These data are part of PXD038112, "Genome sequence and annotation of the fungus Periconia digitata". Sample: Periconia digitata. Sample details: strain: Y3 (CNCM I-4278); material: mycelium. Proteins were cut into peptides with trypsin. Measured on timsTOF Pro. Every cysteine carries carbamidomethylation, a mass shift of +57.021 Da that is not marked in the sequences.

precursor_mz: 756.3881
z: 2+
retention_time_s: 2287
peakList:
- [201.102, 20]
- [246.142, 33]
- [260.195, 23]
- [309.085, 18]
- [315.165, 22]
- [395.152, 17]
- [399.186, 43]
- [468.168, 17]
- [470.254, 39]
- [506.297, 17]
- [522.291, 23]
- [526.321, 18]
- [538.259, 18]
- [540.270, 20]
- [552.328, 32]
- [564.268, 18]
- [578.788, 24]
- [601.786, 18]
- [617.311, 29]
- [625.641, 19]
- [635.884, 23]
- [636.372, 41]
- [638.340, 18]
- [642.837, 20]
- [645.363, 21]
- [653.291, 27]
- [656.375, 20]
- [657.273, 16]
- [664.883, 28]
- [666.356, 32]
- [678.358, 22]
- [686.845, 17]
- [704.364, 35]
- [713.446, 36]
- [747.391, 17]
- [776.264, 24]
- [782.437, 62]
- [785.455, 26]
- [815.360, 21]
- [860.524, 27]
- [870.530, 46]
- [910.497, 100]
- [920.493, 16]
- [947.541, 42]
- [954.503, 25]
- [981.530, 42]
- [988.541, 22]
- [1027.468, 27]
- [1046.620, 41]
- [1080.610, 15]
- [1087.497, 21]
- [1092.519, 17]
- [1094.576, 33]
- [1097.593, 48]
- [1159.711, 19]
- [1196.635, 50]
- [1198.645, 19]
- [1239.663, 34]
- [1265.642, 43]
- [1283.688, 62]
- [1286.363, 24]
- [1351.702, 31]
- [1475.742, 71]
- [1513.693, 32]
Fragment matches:
mz,ion
260.195,y2
522.291,y4
782.437,y6
910.497,y7
981.530,y8
1196.635,y10
1265.642,y11-18
399.186,b4-18
1087.497,b10-18
747.391,prec-18^2
Rank 1: DLSTNAQFIDFIK (almost certain, 99%)
Mods: none | Chemical formula: C69H106N16O22 | Calculated monoisotopic mass: 1510.7668 Da | Precursor mass error: -3.4 ppm | Explained intensity: 22% | Bonds covered: 6 of 12 | Protein match: Carboxylic ester hydrolase (PDIGIT_LOCUS10366, A0A9W4ULL1) | Position in protein: 468-480 | Measured neutral mass: 1510.762 Da